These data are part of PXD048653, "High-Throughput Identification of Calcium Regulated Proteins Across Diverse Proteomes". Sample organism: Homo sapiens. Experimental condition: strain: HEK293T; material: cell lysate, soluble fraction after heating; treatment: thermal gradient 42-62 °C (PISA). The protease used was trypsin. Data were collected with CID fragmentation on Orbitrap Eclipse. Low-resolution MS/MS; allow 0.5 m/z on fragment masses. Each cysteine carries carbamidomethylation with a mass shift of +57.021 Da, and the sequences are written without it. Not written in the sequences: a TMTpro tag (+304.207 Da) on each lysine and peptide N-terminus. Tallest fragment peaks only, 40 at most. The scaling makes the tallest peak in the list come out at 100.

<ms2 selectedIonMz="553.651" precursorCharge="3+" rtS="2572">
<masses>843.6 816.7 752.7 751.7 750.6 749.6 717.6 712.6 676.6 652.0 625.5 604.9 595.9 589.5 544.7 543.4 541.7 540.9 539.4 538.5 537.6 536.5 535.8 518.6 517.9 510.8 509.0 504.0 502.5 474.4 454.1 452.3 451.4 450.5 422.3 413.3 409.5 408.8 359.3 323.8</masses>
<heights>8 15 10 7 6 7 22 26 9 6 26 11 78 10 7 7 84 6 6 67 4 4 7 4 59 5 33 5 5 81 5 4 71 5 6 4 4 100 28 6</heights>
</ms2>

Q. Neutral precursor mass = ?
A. 1657.931 Da. Working: subtract the proton mass 1.00728 from the m/z, then multiply by 3.

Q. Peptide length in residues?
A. Residues: 12.

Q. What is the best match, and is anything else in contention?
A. GAAAAAVMSSSK (0.99)

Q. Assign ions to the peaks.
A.
m/z 451.4: y1 +K
m/z 538.5: y2 +S
m/z 625.5: y3 +S
m/z 712.6: y4 +S
m/z 843.6: y5 +M
m/z 422.3: y5(2+)
m/z 717.6: b6
m/z 359.3: b6(2+)
m/z 816.7: b7 +V
m/z 408.8: b7(2+)
m/z 474.4: b8(2+) +M
m/z 517.9: b9(2+) +S
m/z 509.0: b9-H2O(2+)
m/z 595.9: b11-H2O(2+)
m/z 604.9: b11(2+) or y10-H2O(2+)
m/z 452.3: y1 iso1
m/z 539.4: y2 iso1

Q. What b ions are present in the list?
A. b6, b7, b8 and b9.

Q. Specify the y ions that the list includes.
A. y1, y2, y3, y4 and y5.

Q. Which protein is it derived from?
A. Histone deacetylase complex subunit SAP130 (SAP130, Q9H0E3), residues 233 to 244.

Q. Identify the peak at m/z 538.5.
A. m/z 538.5 is due to y2, that is, the last 2 residues (SK), charge 1+.